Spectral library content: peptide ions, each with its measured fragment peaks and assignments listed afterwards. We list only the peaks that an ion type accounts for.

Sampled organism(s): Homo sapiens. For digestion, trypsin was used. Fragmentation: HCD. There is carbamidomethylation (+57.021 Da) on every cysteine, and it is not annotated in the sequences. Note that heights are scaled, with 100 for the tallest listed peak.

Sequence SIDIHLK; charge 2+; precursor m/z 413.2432
110.072 7 imm H
129.102 1 y1-H2O
130.086 2 y1-NH3
147.113 3 y1
173.128 100 a2
183.113 4 b2-H2O
201.123 8 b2
223.155 4 internal-IH-CO
242.185 1 y2-H2O
251.150 13 internal-IH
260.197 5 y2
316.150 2 b3
364.234 4 internal-IHL
366.177 37 internal-DIH
379.246 2 y3-H2O
397.255 10 y3
479.260 13 internal-IDIH
510.339 10 y4
607.356 1 y5-H2O
608.344 2 y5-NH3
625.366 42 y5
P(correct): 99%